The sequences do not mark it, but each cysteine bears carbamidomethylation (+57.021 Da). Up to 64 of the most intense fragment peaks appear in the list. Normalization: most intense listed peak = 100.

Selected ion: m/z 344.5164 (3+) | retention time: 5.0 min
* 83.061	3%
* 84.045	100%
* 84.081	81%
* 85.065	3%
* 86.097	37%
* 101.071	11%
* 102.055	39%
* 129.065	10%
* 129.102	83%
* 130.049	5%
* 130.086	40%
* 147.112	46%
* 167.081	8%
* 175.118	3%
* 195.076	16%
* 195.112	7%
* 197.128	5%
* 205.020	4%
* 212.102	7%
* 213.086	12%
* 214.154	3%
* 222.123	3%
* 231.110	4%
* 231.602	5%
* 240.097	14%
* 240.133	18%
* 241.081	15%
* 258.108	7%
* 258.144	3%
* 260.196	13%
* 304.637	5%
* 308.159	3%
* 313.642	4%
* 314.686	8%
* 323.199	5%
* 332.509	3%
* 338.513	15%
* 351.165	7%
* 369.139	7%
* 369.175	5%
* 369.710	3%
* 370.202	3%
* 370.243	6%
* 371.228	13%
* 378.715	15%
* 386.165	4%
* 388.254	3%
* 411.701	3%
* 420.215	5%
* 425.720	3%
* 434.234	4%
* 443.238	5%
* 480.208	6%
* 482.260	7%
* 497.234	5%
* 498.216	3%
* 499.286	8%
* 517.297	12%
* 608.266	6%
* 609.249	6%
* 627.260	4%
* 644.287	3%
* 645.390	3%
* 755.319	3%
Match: QEEKEQIK, probability 99%
Mods: none; Chemical formula: C43H74N12O17; Monoisotopic mass: 1030.5295 Da; Cleavages seen: 6 of 7; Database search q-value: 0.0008; Measured neutral mass: 1030.527 Da; Residues the ladder does not order: Q1-E2
Ion assignments: 147.112 y1, 260.196 y2, 388.254 y3, 517.297 y4, 645.390 y5, 323.199 y5++, 258.108 b2, 644.287 b5, 129.102 y1-H2O, 130.086 y1-NH3, 370.243 y3-H2O, 371.228 y3-NH3, 499.286 y4-H2O, 314.686 y5-NH3++, 378.715 y6-H2O++, 443.238 y7-H2O++, 240.097 b2-H2O, 241.081 b2-NH3, 369.139 b3-H2O, 497.234 b4-H2O, 498.216 b4-NH3, 627.260 b5-NH3, 313.642 b5-H2O++, 755.319 b6-NH3, 101.071 a1, 338.513 precursor-H2O+++, 84.045 imm(E-H2O), 84.081 imm(K-NH3), 86.097 imm(L/I), 102.055 imm(E)

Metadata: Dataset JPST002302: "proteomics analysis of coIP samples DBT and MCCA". In terms of species, the sample is from Mus musculus. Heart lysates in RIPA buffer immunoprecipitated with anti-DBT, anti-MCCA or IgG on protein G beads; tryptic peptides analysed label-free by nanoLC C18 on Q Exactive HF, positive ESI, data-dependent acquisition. Peptides were generated by digestion with trypsin. Method used for fragmentation: HCD.